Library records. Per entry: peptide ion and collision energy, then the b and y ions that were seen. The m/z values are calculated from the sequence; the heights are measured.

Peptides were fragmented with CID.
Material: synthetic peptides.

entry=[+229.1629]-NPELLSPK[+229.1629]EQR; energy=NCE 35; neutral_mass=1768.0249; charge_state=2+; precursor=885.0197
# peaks
1425.826 : 100 y10
973.563 : 54 y6
344.213 : 49 b1
796.477 : 45 b5
713.417 : 41 y10++
683.393 : 37 b4
570.308 : 32 b3
1086.647 : 27 y7
1199.731 : 27 y8
1466.862 : 23 b9
797.964 : 20 b10++
303.178 : 10 y2
1594.921 : 10 b10
600.369 : 8 y8++
733.935 : 6 b9++
441.266 : 4 b2
543.827 : 3 y7++
886.531 : 3 y5
1328.774 : 3 y9
1337.819 : 3 b8
664.890 : 2 y9++
669.413 : 2 b8++
789.478 : 2 y4
432.220 : 1 y3

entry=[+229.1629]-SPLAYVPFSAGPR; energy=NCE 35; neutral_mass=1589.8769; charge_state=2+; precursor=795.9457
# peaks
1274.689 : 100 y12
731.383 : 62 y7
860.508 : 45 b6
761.440 : 38 b5
993.515 : 35 y9
317.202 : 34 b1
598.376 : 27 b4
830.452 : 24 y8
1064.552 : 24 y10
527.339 : 15 b3
1177.636 : 6 y11
1104.629 : 3 b8
1262.698 : 3 b10
1319.720 : 3 b11
400.230 : 2 y4
487.262 : 2 y5
634.331 : 2 y6
637.848 : 2 y12++
1191.661 : 2 b9
1416.772 : 2 b12
329.193 : 1 y3
414.255 : 1 b2

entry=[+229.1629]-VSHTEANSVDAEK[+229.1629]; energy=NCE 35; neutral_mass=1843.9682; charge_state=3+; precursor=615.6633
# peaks
691.382 : 100 y4
635.317 : 66 b10++
528.270 : 50 b8++
484.754 : 43 b7++
670.836 : 42 b11++
576.355 : 40 y3
505.318 : 36 y2
735.357 : 35 b12++
376.276 : 27 y1
577.804 : 22 b9++
790.451 : 22 y5
427.732 : 17 b6++
392.214 : 12 b5++
877.483 : 11 y6
553.330 : 8 b3
596.306 : 8 y9++
783.420 : 5 b5
854.457 : 5 b6
991.526 : 5 y7
531.785 : 4 y8++
327.692 : 3 b4++
416.271 : 3 b2
654.377 : 3 b4
496.267 : 2 y7++
646.830 : 2 y10++
968.500 : 2 b7
1055.532 : 2 b8
1062.563 : 2 y8
277.168 : 1 b3++
288.681 : 1 y3++
329.239 : 1 b1
715.360 : 1 y11++
758.876 : 1 y12++

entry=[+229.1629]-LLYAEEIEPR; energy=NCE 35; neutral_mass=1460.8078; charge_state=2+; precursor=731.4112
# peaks
1190.651 : 100 b8
619.402 : 86 b3
272.172 : 64 y2
948.524 : 57 b6
1119.568 : 43 y9
819.481 : 36 b5
1006.484 : 36 y8
343.254 : 29 b1
456.338 : 29 b2
514.298 : 29 y4
643.341 : 29 y5
690.439 : 29 b4
1061.608 : 29 b7
843.421 : 21 y7
772.384 : 14 y6

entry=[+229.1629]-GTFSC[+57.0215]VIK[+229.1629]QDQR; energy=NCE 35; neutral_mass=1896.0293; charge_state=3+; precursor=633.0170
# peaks
797.937 : 100 b10++
303.178 : 37 y2
861.966 : 6 b11++
676.394 : 5 b8++
740.423 : 5 b9++
881.439 : 2 b6
535.308 : 1 b3
782.370 : 1 b5
805.930 : 1 y11++

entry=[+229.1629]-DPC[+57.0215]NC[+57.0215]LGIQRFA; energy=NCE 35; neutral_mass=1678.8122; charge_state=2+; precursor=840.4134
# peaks
1335.630 : 100 y11
795.890 : 75 b11++
345.197 : 48 b1
722.355 : 34 b10++
804.473 : 31 y7
668.318 : 13 y11++
691.389 : 11 y6
1046.460 : 9 b7
1159.544 : 8 b8
876.354 : 7 b5
716.323 : 6 b4
989.438 : 6 b6
346.198 : 5 y6++
964.503 : 5 y8
1078.546 : 5 y9
602.281 : 4 b3
634.367 : 4 y5
1287.602 : 4 b9
393.224 : 3 y3
521.283 : 3 y4
442.250 : 2 b2
539.777 : 2 y9++
619.792 : 2 y10++
1238.577 : 2 y10
402.740 : 1 y7++